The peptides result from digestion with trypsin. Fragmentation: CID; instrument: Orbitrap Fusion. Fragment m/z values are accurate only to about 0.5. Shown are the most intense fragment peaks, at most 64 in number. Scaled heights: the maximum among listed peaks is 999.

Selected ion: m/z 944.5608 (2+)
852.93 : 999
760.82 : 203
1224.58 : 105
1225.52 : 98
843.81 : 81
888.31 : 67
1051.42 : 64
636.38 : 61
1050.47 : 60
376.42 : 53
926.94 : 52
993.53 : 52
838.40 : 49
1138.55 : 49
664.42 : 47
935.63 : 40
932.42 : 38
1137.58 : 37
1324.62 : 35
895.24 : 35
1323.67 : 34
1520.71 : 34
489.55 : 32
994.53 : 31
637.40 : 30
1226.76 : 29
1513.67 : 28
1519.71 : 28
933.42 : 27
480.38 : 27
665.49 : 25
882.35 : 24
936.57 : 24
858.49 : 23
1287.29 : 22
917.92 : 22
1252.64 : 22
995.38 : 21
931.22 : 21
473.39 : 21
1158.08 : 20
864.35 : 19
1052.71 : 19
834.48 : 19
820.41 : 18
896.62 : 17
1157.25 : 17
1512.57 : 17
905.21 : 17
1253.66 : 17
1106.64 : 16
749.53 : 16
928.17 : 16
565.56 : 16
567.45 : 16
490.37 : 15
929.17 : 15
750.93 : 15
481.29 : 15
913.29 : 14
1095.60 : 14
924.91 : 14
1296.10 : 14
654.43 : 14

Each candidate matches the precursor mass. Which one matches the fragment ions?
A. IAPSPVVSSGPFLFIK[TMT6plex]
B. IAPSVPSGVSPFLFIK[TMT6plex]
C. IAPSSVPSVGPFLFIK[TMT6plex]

Best fit: A

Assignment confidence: 99%
Fragment assignments:
y3 636.38
y6 993.53
y7 1050.47
y8 1137.58
y9 1224.58
y10 1323.67
y12 1519.71
y12²⁺ 760.82
y14²⁺ 852.93
b7 664.42
b9 838.40
b10 895.24
b13 1252.64
y14-H2O²⁺ or y14-NH3²⁺ 843.81
p-H2O²⁺ 935.63
y3 iso1 637.40
b7 iso1 665.49
y6 iso1 994.53
y9 iso1 1225.52
b13 iso1 1253.66
y10 iso1 1324.62